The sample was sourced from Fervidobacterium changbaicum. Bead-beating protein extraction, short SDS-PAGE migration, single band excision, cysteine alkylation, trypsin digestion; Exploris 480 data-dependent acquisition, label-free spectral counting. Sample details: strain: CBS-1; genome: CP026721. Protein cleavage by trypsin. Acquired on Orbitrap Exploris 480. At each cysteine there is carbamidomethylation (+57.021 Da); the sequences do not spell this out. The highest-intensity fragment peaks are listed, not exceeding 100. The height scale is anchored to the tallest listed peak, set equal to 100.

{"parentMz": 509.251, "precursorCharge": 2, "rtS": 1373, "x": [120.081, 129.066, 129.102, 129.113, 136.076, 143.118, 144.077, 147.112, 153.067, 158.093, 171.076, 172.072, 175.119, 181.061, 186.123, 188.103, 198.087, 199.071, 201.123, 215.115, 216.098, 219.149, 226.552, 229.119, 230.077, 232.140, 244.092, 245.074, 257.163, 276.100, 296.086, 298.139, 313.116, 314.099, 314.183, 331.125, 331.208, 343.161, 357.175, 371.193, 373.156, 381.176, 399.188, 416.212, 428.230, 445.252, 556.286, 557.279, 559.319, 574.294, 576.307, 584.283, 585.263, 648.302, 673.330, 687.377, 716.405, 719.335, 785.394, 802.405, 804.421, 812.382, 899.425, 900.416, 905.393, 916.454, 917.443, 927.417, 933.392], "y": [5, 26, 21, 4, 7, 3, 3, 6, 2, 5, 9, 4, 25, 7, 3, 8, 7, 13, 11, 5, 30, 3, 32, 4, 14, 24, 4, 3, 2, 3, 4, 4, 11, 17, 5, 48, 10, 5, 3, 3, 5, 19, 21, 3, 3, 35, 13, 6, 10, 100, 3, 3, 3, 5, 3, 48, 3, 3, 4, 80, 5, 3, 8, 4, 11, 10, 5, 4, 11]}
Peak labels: y1 = 175.119 | y2 = 232.140 | y3 = 331.208 | y4 = 445.252 | y5 = 574.294 | y6 = 687.377 | y7 = 802.405 | y8 = 916.454 | b2 = 216.098 | b3 = 331.125 | y1-NH3 = 158.093 | y2-NH3 = 215.115 | y3-NH3 = 314.183 | y5-H2O = 556.286 | y8-NH3 = 899.425 | b2-H2O = 198.087 | b2-NH3 = 199.071 | b3-H2O = 313.116 | b3-NH3 = 314.099 | a2 = 188.103 | DI-CO internal = 201.123 | DI internal = 229.119 | ND internal = 230.077 | EN internal = 244.092 | NDI internal = 343.161 | IEN internal = 357.175 | immonium R = 129.113
Best match: TNDIENVGR
Assignment confidence: near certain, 99%
Modified residues: none | Intensity explained: 65% | Bond coverage: 8 of 8 | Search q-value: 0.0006 | Protein's organism: Fervidobacterium changbaicum | Precursor neutral mass: 1016.487 Da